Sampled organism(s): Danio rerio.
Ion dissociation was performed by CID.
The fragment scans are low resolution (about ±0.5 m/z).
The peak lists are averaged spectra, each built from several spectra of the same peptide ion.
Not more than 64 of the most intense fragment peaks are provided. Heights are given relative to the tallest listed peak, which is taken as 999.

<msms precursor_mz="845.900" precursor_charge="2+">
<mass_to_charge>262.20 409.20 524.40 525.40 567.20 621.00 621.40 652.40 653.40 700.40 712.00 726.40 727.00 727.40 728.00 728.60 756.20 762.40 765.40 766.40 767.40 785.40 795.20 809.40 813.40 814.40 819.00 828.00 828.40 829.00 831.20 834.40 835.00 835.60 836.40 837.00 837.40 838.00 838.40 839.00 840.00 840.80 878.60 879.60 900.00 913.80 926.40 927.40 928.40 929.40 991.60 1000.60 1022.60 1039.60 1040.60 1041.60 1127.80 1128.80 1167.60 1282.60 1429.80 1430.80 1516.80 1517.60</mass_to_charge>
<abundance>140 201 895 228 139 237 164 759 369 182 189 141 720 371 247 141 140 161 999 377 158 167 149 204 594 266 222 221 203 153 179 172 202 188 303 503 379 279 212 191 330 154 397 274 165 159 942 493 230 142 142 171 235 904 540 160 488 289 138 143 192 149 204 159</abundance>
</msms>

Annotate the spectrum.
262.20,y2
409.20,y3
524.40,y4
652.40,y5
765.40,y6
878.60,y7
991.60,y8
726.40,y12^2+
700.40,b6
813.40,b7
926.40,b8
1039.60,b9
1167.60,b10
1282.60,b11
1429.80,b12
1516.80,b13
567.20,b5-18
1022.60,b9-17
785.40,a7
837.00,p-18^2+
525.40,y4 iso1
653.40,y5 iso1
766.40,y6 iso1
814.40,b7 iso1
879.60,y7 iso1
927.40,b8 iso1
1040.60,b9 iso1
1430.80,b12 iso1

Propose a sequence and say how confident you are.
Q(-17.03)QSEEDLLLQDFSR
Probability correct: 0.99
Next best: -

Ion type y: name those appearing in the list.
y2, y3, y4, y5, y6, y7, y8 and y12.

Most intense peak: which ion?
The ion y6 accounts for m/z 765.40: the last 6 residues (LQDFSR), charge 1+.

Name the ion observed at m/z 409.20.
The m/z 409.20 peak is y3, meaning the last 3 residues (FSR), charge 1+.

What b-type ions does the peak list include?
b6, b7, b8, b9, b10, b11, b12 and b13.